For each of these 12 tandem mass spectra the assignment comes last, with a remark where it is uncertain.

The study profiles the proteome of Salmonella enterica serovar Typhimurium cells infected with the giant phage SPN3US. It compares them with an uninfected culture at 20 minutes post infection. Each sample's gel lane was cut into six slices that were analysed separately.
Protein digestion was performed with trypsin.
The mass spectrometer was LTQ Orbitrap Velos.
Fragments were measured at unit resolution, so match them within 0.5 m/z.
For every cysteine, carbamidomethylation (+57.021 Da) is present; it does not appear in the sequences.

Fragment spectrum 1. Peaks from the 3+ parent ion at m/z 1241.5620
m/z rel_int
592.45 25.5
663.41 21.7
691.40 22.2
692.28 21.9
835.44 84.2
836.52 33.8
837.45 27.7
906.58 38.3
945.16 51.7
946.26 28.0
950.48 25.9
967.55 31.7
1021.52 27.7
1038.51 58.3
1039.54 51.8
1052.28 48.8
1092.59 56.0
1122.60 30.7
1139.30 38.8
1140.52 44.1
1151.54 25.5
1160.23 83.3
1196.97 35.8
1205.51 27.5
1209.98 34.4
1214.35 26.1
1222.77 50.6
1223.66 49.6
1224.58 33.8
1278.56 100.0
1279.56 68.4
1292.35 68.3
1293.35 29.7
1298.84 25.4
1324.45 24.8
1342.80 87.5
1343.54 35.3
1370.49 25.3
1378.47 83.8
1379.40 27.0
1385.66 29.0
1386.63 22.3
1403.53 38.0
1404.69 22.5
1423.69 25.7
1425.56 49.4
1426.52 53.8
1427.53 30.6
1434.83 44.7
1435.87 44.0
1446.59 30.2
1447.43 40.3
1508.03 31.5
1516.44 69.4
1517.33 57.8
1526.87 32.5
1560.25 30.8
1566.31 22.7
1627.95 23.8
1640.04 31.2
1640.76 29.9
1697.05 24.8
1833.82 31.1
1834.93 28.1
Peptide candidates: {"YDANNIYLATTYSETLNM[Oxidation]TTFGEDAAGDAFIANK picked at isotope +1": 0.55, "YDAN[Deamidated]NIYLATTYSETLNM[Oxidation]TTFGEDAAGDAFIANK": 0.10, "YDANNIYLATTYSETLN[Deamidated]M[Oxidation]TTFGEDAAGDAFIANK": 0.10, "YDANN[Deamidated]IYLATTYSETLNM[Oxidation]TTFGEDAAGDAFIANK": 0.10}
What each peak is, taking the likeliest candidate:
592.45,y5
663.41,y6
691.40,b6
835.44,y8
836.52,y8 isotope
906.58,y9
945.16,y18²⁺
950.48,b8-NH3
967.55,b8
1021.52,b9-NH3
1038.51,b9
1052.28,y20²⁺
1092.59,y11
1160.23,y22²⁺
1222.77,b21²⁺
1278.56,y13
1279.56,y13 isotope
1292.35,y24²⁺
1342.80,y25²⁺
1378.47,y26²⁺
1385.66,b12-H2O
1403.53,b12
1404.69,b12 isotope
1425.56,y14
1426.52,y14 isotope
1434.83,y27²⁺
1516.44,y28²⁺
1526.87,y15
1627.95,y16
1833.82,b16
1834.93,b16 isotope

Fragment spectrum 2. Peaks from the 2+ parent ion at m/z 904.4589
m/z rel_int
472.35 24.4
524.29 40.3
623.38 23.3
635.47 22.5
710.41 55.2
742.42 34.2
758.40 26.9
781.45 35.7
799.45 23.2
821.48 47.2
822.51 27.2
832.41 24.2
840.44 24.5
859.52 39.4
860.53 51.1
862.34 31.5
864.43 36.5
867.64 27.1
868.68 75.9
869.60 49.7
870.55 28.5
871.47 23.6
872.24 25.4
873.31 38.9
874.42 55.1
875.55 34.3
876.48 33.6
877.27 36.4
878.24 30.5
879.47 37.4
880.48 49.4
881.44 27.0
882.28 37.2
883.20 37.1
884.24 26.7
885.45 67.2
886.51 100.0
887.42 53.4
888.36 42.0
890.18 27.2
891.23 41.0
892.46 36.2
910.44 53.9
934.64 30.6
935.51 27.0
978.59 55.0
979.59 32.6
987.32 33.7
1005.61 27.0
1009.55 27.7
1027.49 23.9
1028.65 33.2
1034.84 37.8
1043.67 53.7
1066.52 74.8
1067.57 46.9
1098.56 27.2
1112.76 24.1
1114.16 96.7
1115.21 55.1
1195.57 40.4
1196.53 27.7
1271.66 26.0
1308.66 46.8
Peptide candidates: {"GE[Methyl]EGILEGVEASVTTFR": 0.45, "GEE[Methyl]GILEGVEASVTTFR": 0.45}
What each peak is, taking the likeliest candidate:
524.29,y4
623.38,y5
710.41,y6
742.42,b7
781.45,y7
799.45,b8
910.44,y8
1009.55,y9
1027.49,b10
1066.52,y10
1067.57,y10 isotope
1098.56,b11
1195.57,y11
1196.53,y11 isotope
1308.66,y12

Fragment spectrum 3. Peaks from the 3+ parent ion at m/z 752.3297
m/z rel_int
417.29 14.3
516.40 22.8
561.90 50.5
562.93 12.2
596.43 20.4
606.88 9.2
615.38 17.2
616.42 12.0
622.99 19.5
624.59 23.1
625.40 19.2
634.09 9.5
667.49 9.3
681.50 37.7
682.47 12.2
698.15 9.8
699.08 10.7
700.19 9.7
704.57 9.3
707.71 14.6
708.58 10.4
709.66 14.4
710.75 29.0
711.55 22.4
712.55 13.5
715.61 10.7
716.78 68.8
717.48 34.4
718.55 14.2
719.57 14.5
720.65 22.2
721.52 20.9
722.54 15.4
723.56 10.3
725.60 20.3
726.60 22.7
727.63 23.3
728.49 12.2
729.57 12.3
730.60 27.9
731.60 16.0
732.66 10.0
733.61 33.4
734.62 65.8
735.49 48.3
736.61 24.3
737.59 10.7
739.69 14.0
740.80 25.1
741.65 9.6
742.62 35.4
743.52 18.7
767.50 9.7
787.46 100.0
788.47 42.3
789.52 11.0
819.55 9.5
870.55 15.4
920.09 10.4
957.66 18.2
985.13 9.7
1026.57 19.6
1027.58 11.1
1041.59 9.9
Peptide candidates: {"M[Oxidation]H[Oxidation]VHDENNECGIGDVVEIR": 0.15, "M[Oxidation]HVH[Oxidation]DENNECGIGDVVEIR": 0.15}
What each peak is, taking the likeliest candidate:
417.29,y3
516.40,y4
615.38,y5
730.60,y6
731.60,y6 isotope
734.62,b12²⁺
787.46,y7
788.47,y7 isotope
870.55,b15²⁺
957.66,y9

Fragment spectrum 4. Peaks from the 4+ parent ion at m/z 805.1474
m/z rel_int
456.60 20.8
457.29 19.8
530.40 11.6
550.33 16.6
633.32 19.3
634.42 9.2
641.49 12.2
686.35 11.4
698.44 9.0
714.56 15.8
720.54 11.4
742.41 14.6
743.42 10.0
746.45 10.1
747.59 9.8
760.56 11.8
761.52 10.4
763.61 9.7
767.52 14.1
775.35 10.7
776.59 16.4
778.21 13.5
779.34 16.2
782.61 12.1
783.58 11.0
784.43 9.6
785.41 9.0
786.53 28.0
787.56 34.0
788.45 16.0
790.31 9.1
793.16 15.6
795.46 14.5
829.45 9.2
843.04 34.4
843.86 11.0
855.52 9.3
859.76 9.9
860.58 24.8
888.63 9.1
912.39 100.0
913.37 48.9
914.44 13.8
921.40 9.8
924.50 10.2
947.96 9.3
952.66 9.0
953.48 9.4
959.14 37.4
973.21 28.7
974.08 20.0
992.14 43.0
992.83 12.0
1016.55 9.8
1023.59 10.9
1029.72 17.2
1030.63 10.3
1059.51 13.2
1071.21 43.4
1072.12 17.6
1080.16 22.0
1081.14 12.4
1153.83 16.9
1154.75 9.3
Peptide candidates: {"DRFN[Deamidated]VPVADADLEKLPYITFPEGSEEHK": 0.40, "DRFN[Deamidated]VPVADADIEKLPYITFPEGSEEHK": 0.40}
What each peak is, taking the likeliest candidate:
633.32,b5
634.42,b5 isotope
686.35,y6
786.53,b14²⁺
829.45,b7
843.04,b15²⁺
912.39,y8
913.37,y8 isotope
952.66,y16²⁺
973.21,b17²⁺
1029.72,b18²⁺
1059.51,y9
1071.21,b19-H2O²⁺
1080.16,b19²⁺
1153.83,b20²⁺

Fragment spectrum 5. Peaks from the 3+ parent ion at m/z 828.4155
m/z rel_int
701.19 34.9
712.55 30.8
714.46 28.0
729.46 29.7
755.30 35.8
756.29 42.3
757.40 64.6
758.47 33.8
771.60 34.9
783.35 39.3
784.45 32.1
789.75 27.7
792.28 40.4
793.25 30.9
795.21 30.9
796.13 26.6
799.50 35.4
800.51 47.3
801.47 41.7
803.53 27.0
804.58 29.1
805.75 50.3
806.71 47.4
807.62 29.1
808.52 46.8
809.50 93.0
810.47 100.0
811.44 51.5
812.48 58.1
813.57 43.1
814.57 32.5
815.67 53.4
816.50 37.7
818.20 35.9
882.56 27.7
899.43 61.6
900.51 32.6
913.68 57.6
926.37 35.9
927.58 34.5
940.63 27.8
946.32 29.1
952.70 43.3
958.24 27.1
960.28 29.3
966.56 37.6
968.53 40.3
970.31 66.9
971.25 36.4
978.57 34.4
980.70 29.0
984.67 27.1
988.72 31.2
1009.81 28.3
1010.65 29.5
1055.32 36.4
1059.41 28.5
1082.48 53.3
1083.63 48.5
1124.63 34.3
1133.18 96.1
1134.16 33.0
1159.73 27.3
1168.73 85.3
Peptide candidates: {"TKIDGN[Deamidated]VAFILEVNCQTDFVAK": 0.45, "TKIDGNVAFILEVN[Deamidated]CQTDFVAK": 0.20, "TKIDGNVAFILEVNCQTDFVAK picked at isotope +1": 0.15}
What each peak is, taking the likeliest candidate:
712.55,y12²⁺
729.46,b7
800.51,b8
808.52,y7
968.53,y8
1010.65,b18²⁺
1082.48,y9

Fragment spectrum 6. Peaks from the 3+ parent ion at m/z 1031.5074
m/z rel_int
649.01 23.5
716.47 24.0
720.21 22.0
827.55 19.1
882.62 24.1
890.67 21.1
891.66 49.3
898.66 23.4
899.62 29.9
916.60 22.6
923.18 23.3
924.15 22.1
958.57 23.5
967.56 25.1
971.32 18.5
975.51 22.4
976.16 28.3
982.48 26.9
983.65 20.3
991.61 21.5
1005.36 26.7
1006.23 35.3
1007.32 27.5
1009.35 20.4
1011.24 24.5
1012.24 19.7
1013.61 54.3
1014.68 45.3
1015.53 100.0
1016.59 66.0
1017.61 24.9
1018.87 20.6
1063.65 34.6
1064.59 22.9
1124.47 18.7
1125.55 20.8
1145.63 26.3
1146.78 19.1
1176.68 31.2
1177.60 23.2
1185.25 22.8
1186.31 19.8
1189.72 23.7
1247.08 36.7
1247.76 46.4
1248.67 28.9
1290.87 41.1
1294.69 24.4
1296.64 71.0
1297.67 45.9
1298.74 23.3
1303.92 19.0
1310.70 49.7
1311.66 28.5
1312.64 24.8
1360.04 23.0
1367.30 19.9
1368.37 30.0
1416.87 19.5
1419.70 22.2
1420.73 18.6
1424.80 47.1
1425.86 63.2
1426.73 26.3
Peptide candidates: no peptide assigned

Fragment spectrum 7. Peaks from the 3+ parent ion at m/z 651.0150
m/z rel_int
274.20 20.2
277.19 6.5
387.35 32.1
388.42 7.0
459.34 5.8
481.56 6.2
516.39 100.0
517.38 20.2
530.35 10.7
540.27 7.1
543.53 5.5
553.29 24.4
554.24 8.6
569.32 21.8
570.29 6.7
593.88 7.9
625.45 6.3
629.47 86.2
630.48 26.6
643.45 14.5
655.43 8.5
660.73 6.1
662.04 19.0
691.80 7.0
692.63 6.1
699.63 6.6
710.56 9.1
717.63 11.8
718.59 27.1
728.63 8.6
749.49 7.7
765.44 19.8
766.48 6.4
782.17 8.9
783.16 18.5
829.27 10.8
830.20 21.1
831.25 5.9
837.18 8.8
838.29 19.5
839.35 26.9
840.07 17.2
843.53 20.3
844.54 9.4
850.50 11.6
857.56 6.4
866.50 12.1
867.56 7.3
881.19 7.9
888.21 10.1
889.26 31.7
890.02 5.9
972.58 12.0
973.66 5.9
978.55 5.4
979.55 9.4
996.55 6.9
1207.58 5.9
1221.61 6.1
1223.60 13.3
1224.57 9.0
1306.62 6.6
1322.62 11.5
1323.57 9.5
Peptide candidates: {"LYFEP[Oxidation]VTLEDVLEIVR": 0.80}
What each peak is:
274.20,y2
277.19,b2
387.35,y3
388.42,y3 isotope
516.39,y4
517.38,y4 isotope
543.53,y9²⁺
553.29,b4
554.24,b4 isotope
593.88,y10²⁺
629.47,y5
630.48,y5 isotope
643.45,y11²⁺
662.04,b11²⁺
710.56,y6-H2O
718.59,b12²⁺
728.63,y6
765.44,b6
766.48,b6 isotope
783.16,b13²⁺
838.29,y14²⁺
839.35,b14²⁺
843.53,y7
844.54,y7 isotope
866.50,b7
867.56,b7 isotope
889.26,b15²⁺
972.58,y8
973.66,y8 isotope
979.55,b8
1223.60,b10
1224.57,b10 isotope
1322.62,b11
1323.57,b11 isotope

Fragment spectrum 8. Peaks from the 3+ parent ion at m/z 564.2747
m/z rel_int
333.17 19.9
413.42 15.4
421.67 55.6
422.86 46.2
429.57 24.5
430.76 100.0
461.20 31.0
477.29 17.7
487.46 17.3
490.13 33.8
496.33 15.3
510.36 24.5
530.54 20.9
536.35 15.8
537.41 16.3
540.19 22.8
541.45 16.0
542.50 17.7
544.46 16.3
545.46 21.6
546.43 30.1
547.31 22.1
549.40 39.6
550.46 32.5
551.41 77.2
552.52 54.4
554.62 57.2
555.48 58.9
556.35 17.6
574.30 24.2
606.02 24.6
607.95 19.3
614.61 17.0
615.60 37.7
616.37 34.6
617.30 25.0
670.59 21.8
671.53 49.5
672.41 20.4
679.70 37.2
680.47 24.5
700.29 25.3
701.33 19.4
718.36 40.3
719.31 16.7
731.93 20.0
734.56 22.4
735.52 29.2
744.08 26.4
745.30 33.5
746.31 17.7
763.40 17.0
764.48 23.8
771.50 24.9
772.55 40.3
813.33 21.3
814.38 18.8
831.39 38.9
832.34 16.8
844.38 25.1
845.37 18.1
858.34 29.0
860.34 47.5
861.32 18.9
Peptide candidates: {"FGQQLGSLPQGYDH[Oxidation]K": 0.65}
What each peak is:
333.17,b3
430.76,y7²⁺
461.20,b4
487.46,y8²⁺
574.30,b5
615.60,y11²⁺
679.70,y12²⁺
718.36,b7
719.31,b7 isotope
744.08,y13²⁺
763.40,y6
772.55,y14²⁺
831.39,b8
832.34,b8 isotope
860.34,y7
861.32,y7 isotope

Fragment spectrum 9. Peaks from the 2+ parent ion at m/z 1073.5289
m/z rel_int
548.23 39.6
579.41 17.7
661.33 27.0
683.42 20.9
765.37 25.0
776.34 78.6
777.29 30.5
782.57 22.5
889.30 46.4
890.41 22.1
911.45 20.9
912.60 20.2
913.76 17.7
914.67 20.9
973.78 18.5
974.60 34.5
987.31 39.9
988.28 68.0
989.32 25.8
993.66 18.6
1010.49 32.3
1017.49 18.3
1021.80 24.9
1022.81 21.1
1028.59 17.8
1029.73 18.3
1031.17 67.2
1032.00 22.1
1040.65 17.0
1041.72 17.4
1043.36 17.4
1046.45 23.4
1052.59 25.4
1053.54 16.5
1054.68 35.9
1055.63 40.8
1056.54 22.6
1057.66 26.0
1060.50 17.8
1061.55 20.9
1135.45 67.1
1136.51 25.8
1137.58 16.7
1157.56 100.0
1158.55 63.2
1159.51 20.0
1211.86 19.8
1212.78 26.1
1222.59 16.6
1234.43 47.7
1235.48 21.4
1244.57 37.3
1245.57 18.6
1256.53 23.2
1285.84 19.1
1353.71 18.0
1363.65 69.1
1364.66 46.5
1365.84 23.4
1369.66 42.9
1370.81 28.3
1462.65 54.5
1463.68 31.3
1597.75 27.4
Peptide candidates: {"VVNVGDVVEVM[Oxidation]VLDIDEER picked at isotope +1": 0.80, "VVN[Deamidated]VGDVVEVM[Oxidation]VLDIDEER": 0.10}
What each peak is, taking the likeliest candidate:
548.23,y4
661.33,y5
683.42,b7
765.37,b8-NH3
776.34,y6
777.29,y6 isotope
782.57,b8
889.30,y7
890.41,y7 isotope
911.45,b9
988.28,y8
989.32,y8 isotope
1010.49,b10
1135.45,y9
1136.51,y9 isotope
1157.56,b11
1158.55,b11 isotope
1234.43,y10
1235.48,y10 isotope
1256.53,b12
1363.65,y11
1364.66,y11 isotope
1369.66,b13
1370.81,b13 isotope
1462.65,y12
1463.68,y12 isotope
1597.75,b15

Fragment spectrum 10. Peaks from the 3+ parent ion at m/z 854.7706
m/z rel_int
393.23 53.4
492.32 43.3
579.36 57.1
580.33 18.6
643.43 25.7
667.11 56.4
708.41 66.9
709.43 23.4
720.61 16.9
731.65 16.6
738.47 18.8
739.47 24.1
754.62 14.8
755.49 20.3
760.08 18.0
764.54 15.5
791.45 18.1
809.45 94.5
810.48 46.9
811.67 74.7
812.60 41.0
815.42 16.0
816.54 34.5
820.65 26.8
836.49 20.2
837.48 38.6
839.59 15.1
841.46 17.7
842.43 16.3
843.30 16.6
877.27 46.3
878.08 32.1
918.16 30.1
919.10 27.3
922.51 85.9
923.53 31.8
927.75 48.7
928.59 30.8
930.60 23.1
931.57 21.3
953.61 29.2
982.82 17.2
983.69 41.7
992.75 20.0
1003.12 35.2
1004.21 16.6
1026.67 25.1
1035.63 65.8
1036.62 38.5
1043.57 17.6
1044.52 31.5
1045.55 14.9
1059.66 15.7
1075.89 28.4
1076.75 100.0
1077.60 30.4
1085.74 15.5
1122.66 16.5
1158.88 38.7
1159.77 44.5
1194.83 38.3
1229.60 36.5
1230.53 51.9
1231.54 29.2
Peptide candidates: {"[Delta:H(2)C(2)]-WTSQSSLDLGEPLSLITESVFAR": 0.75}
What each peak is:
393.23,y3
492.32,y4
579.36,y5
580.33,y5 isotope
667.11,y12²⁺
708.41,y6
709.43,y6 isotope
731.65,y13²⁺
755.49,b14-H2O²⁺
760.08,y14²⁺
764.54,b14²⁺
791.45,y7-H2O
809.45,y7
810.48,y7 isotope
816.54,y15²⁺
922.51,y8
923.53,y8 isotope
930.60,y17²⁺
983.69,b18-H2O²⁺
992.75,b18²⁺
1035.63,y9
1036.62,y9 isotope
1044.52,b9
1045.55,b9 isotope
1076.75,b20-H2O²⁺
1085.74,b20²⁺
1122.66,y10
1194.83,b22²⁺
1230.53,b11
1231.54,b11 isotope

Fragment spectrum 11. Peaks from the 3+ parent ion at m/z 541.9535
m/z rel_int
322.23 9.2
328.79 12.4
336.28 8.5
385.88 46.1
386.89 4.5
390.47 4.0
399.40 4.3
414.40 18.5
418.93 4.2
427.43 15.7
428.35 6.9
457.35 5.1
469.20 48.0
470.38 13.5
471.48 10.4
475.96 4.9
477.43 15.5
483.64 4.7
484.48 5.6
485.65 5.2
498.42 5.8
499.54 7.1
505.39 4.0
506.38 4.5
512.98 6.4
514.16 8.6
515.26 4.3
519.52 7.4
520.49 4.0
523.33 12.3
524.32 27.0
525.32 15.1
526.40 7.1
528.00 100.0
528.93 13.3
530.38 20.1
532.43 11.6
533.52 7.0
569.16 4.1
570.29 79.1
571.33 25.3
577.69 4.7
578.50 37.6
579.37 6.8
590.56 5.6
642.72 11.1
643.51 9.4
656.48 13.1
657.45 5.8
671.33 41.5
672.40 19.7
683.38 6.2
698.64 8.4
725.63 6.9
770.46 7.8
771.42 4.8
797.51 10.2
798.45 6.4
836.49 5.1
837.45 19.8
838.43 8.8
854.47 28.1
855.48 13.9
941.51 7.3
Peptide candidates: {"[Delta:H(2)C(2)]-IATDPFVGNLTFFR": 0.85}
What each peak is:
322.23,y2
385.88,b7²⁺
414.40,b8²⁺
469.20,y3
470.38,y3 isotope
477.43,y8²⁺
524.32,b5
528.00,b10²⁺
570.29,y4
571.33,y4 isotope
578.50,b11²⁺
671.33,b6
672.40,b6 isotope
683.38,y5
770.46,b7
771.42,b7 isotope
797.51,y6
798.45,y6 isotope
836.49,y7-H2O
837.45,y7-NH3
838.43,y7-NH3 isotope
854.47,y7
855.48,y7 isotope
941.51,b9

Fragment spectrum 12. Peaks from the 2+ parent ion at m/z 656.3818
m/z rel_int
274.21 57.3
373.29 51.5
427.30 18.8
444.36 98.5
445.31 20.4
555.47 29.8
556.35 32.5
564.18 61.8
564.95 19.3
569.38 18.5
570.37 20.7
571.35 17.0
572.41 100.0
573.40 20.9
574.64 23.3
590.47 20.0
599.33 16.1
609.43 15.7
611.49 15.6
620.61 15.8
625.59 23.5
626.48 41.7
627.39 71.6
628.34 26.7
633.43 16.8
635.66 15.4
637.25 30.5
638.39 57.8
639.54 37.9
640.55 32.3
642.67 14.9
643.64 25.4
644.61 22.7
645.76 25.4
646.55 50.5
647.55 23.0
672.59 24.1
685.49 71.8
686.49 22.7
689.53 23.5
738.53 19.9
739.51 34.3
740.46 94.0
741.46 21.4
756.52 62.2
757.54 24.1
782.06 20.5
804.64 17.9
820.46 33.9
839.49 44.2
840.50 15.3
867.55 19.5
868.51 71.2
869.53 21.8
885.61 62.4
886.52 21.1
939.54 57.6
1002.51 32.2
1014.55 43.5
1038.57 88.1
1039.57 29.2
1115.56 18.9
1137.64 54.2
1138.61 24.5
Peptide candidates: {"ALLQ[Deamidated]EALQAVVR": 0.99}
What each peak is:
274.21,y2
373.29,y3
427.30,b4
444.36,y4
445.31,y4 isotope
556.35,b5
572.41,y5
573.40,y5 isotope
599.33,a6
609.43,b6-H2O
627.39,b6
628.34,b6 isotope
685.49,y6
686.49,y6 isotope
738.53,y7-H2O
740.46,b7
741.46,b7 isotope
756.52,y7
757.54,y7 isotope
867.55,y8-H2O
868.51,b8
869.53,b8 isotope
885.61,y8
886.52,y8 isotope
939.54,b9
1014.55,y9
1038.57,b10
1039.57,b10 isotope
1137.64,b11
1138.61,b11 isotope